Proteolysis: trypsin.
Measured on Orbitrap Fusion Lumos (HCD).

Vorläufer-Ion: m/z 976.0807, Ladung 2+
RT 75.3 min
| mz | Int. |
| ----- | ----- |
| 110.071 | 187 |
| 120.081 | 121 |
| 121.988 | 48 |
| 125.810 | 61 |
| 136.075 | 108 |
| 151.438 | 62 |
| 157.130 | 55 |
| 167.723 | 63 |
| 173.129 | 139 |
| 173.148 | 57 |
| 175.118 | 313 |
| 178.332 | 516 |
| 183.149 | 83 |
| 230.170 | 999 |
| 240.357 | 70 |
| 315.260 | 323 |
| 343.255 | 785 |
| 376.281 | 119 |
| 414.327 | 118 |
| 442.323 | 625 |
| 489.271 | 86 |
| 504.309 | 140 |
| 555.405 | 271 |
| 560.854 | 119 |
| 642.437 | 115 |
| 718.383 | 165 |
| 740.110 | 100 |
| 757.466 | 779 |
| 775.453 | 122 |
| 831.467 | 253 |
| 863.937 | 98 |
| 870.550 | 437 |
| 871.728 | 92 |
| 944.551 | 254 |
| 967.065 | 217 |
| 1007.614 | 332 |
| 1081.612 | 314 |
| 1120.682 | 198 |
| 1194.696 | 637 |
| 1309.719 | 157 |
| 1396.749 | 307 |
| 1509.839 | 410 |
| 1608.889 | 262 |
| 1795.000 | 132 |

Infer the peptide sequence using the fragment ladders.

Taking the precursor at m/z 976.0807 with its charge of 2+, we get a neutral mass of 1950.147 Da.

The y-ion series, read from the C-terminus, with a start of 19.018 (water plus a proton):
y1 175.118: +156.100 = R
y(n) 489.271: +314.153 = tentatively Q + W, order unknown
y(n) 718.383: +229.112 = tentatively Q + T, order unknown
y(n) 831.467: +113.084 = L/I
y(n) 944.551: +113.084 = L/I
y(n) 1081.612: +137.061 = H
y(n) 1194.696: +113.084 = L/I
y(n) 1309.719: +115.023 = D
y(n) 1396.749: +87.030 = S
y(n) 1509.839: +113.090 = L/I
y(n) 1608.889: +99.050 = V
Gap between the last y ion and the whole peptide (MH+): 342.27 = L/I with the terminal +229.16

b series read N-terminus first; origin at a proton (1.007):
b1 343.255: +342.248 = L/I with the terminal +229.16
b2 442.323: +99.068 = V
b3 555.405: +113.082 = L/I
b4 642.437: +87.032 = S
b5 757.466: +115.029 = D
b6 870.550: +113.084 = L/I
b7 1007.614: +137.064 = H
b8 1120.682: +113.068 = L/I

That gives (+229.16)-LVLSDLHLL{229.112}{314.153}R; these steps do not settle the rest. Mass does not tell L from I, so L stands for either.

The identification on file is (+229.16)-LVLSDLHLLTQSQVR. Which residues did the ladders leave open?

- TQ: calculated 229.106, observed 229.112
- SQV: calculated 314.159, observed 314.153
Whole peptide: calculated 1950.147 Da, measured 1950.147.

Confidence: 0.99
Identified fragments:
230.170 → whole tag
343.255 → b1+
757.466 → b5+
1194.696 → y10+
442.323 → b2+
870.550 → b6+
1509.839 → y13+
1007.614 → b7+
315.260 → a1+
1081.612 → y9+
175.118 → y1+
1396.749 → y12+
555.405 → b3+
1608.889 → y14+
944.551 → y8+
831.467 → y7+
967.065 → precursor-H2O++
1120.682 → b8+
110.071 → imm. H
718.383 → y6+
1309.719 → y11+
504.309 → b7++
775.453 → b12++
560.854 → b8++
414.327 → a2+
642.437 → b4+
489.271 → y4+